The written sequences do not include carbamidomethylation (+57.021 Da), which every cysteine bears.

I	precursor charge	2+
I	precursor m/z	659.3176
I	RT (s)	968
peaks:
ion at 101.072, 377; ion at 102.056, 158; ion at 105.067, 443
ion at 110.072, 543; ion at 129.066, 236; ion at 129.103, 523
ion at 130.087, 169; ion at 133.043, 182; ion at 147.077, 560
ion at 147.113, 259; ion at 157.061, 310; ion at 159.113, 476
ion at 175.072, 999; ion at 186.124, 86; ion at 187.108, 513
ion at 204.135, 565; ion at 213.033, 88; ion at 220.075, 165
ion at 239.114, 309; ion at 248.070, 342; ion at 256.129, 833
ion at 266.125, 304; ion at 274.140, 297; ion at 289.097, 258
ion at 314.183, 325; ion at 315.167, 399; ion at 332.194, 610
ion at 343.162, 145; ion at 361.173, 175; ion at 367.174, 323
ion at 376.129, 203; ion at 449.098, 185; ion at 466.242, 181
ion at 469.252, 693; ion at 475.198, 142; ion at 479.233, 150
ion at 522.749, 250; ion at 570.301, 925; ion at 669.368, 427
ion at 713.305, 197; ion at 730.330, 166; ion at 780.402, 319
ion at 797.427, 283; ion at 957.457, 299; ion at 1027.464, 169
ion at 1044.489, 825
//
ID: SSVSCQVTHQGK
Estimated confidence: firm, 99%
Modified residues: only the fixed ones; Mass error: +4.8 ppm; Share of listed intensity explained: 88%; Backbone bonds with an ion: 10 of 11; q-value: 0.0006; Specificity: one end was not made by the enzyme; Residues whose order the peaks leave open: none
Matched peaks:
147.113 → y1
204.135 → y2
332.194 → y3
469.252 → y4
570.301 → y5
669.368 → y6
797.427 → y7
957.457 → y8
479.233 → y8++
1044.489 → y9
522.749 → y9++
175.072 → b2
274.140 → b3
361.173 → b4
129.103 → y1-H2O
130.087 → y1-NH3
186.124 → y2-H2O
187.108 → y2-NH3
314.183 → y3-H2O
315.167 → y3-NH3
780.402 → y7-NH3
1027.464 → y9-NH3
157.061 → b2-H2O
256.129 → b3-H2O
343.162 → b4-H2O
147.077 → a2
220.075 → int. SC-CO
239.114 → int. TH
248.070 → int. SC
266.125 → int. HQ
289.097 → int. CQ
367.174 → int. THQ
376.129 → int. SCQ
466.242 → int. QVTH
475.198 → int. VSCQ
101.072 → imm(Q)
110.072 → imm(H)
133.043 → imm(C(cam))

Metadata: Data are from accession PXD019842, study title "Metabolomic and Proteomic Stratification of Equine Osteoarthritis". Sample species: Equus caballus. The sample: material: synovial fluid; extract: native (no depletion). Digestion enzyme: trypsin. Instrument for these spectra: Q Exactive.